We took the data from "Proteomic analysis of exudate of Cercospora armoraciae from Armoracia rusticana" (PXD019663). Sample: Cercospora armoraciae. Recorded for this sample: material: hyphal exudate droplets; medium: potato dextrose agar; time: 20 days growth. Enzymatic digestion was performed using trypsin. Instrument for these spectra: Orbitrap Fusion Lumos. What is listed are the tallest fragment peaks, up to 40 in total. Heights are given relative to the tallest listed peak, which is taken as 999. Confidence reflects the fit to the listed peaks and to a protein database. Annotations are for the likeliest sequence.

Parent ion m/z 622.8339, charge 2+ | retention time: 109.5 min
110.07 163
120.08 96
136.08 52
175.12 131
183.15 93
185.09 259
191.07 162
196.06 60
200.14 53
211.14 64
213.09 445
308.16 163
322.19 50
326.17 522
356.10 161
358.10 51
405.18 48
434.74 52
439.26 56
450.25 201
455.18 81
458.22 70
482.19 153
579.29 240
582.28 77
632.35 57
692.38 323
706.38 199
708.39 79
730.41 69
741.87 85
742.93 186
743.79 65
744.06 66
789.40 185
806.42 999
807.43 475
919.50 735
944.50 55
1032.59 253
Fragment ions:
* 175.12 = y1
* 322.19 = y2
* 450.25 = y3
* 579.29 = y4
* 692.38 = y5
* 806.42 = y6
* 919.50 = y7
* 1032.59 = y8
* 213.09 = b2
* 326.17 = b3
* 439.26 = b4
* 789.40 = y6-NH3
* 308.16 = b3-H2O
* 185.09 = a2
* 183.15 = PL-CO internal
* 211.14 = PL internal
* 405.18 = EQF internal
* 120.08 = F immonium
Leading candidate: DPLLNLEQFR, 0.99
Mass error: -2.3 ppm
Matched intensity: 66%
Observed mass: 1243.653 Da
Specificity: one end was not made by the enzyme